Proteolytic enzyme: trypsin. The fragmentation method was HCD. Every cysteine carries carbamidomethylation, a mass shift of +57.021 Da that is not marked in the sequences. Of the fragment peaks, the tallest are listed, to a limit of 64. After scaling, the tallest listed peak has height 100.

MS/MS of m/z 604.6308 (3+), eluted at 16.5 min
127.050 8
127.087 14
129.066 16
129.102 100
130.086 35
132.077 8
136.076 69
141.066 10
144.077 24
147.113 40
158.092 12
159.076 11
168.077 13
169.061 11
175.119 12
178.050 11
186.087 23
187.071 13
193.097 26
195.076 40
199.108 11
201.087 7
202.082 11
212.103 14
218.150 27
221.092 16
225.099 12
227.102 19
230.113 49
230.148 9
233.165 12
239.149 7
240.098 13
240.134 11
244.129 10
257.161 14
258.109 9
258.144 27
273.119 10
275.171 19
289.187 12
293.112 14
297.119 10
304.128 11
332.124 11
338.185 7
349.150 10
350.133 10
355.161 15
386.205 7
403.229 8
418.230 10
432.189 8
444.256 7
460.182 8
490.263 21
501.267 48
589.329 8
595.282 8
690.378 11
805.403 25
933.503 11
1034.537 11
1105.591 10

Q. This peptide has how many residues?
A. It has 17 residues.

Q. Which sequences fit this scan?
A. TQQGYEATKDTVSNAAK
Chance of being right: 0.99

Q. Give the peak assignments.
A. 147.113: y1+ | 218.150: y2+ | 289.187: y3+ | 403.229: y4+ | 490.263: y5+ | 589.329: y6+ | 690.378: y7+ | 805.403: y8+ | 933.503: y9+ | 1034.537: y10+ | 1105.591: y11+ | 230.113: b2+ | 129.102: y1-H2O+ | 130.086: y1-NH3+ | 386.205: y4-NH3+ | 212.103: b2-H2O+ | 273.119: SNA internal | 332.124: GYE-H2O internal | 349.150: QGY internal | 350.133: GYE internal | 136.076: immonium Y

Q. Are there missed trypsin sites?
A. Total missed: 1 (after K9).

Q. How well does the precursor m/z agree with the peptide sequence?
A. Computed m/z 604.6305, giving +0.5 ppm error.

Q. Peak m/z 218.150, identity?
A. m/z 218.150 is labelled y2+, which refers to the last 2 residues (AK), charge 1+.